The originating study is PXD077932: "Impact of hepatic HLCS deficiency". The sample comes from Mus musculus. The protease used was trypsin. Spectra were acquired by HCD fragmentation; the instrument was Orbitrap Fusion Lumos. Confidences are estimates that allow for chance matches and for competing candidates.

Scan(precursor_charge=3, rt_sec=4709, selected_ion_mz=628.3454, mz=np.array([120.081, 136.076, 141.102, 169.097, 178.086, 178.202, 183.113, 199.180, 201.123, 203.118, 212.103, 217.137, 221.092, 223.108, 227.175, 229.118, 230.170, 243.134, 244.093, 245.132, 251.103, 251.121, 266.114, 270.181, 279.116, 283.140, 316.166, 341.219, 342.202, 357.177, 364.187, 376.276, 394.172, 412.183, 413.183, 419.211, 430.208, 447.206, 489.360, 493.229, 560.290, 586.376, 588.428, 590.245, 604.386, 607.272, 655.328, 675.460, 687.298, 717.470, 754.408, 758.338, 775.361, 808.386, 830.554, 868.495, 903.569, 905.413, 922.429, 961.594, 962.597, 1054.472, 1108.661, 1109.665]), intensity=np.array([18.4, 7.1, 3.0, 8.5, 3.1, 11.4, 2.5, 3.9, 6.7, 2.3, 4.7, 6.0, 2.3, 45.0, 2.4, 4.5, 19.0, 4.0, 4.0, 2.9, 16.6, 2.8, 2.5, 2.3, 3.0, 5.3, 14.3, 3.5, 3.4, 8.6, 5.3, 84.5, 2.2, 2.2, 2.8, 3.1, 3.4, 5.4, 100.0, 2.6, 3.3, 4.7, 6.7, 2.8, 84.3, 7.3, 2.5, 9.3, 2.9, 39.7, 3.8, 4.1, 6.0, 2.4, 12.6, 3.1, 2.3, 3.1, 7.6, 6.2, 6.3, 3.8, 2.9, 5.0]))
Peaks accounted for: 376.276 is y1; 489.360 is y2; 604.386 is y3; 717.470 is y4; 830.554 is y5; 961.594 is y6; 1108.661 is y7; 251.103 is b2; 364.187 is b3; 493.229 is b4; 607.272 is b5; 775.361 is b7; 922.429 is b8; 586.376 is y3-H2O; 590.245 is b5-NH3; 687.298 is b6-NH3; 758.338 is b7-NH3; 223.108 is a2; 141.102 is internal PA-CO; 169.097 is internal PA; 199.180 is internal LL-CO; 201.123 is internal LD-CO; 212.103 is internal NP; 217.137 is internal ML-CO; 227.175 is internal LL; 229.118 is internal LD; 243.134 is internal LE; 244.093 is internal EN; 245.132 is internal ML; 251.121 is internal FM-CO; 279.116 is internal FM; 283.140 is internal NPA; 316.166 is internal PAF; 342.202 is internal LLD; 357.177 is internal LEN; 412.183 is internal ENPA; 430.208 is internal NPAF; 447.206 is internal PAFM; 560.290 is internal PAFML; 120.081 is imm(F); 136.076 is imm(Y); 230.170 is whole tag; 962.597 is y6 13C
Assignment: SYLENPAFMLLDLK(+229.16)
Probability correct: 99%
Modifications: a TMT 6/10/11-plex tag on K14
Theoretical neutral mass: 1882.0113 Da
Mass error: +1.6 ppm
Explained intensity: 88%
Species: Mus musculus
Precursor neutral mass: 1882.014 Da
Order not fixed by the main ion series: S1-Y2, P6-A7